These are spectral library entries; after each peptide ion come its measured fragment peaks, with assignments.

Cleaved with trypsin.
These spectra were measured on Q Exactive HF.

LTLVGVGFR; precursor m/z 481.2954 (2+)
142.122 ... 9
169.133 ... 2
175.118 ... 20 [y1]
185.164 ... 22 [LV-CO internal]
187.143 ... 37 [a2]
197.128 ... 22 [b2-H2O]
213.159 ... 6 [LV internal]
215.138 ... 28 [b2]
310.211 ... 37 [b3-H2O]
379.207 ... 12 [y3]
478.275 ... 8 [y4]
535.296 ... 100 [y5]
587.385 ... 1
634.364 ... 73 [y6]
747.448 ... 75 [y7]
848.494 ... 21 [y8]
Confidence: very high, 99%

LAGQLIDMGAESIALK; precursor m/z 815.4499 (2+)
147.113 ... 5 [y1]
157.133 ... 17 [a2]
175.118 ... 29
185.128 ... 44 [b2]
186.087 ... 19 [GQ internal]
199.180 ... 9 [LI-CO internal]
201.123 ... 5 [SI internal]
227.175 ... 9 [LI internal]
229.117 ... 9 [ID internal]
242.149 ... 10 [b3]
257.124 ... 21 [AGQ internal]
259.176 ... 16
277.154 ... 12
299.170 ... 23 [GQL internal]
325.186 ... 4
331.232 ... 10 [y3]
370.207 ... 54 [b4]
376.221 ... 5
438.270 ... 24
455.297 ... 9 [a5]
483.291 ... 27 [b5]
788.449 ... 34 [y8]
919.491 ... 30 [y9]
1034.517 ... 100 [y10]
1142.602 ... 30
1147.600 ... 79 [y11]
1260.686 ... 39 [y12]
Confidence: very high, 99%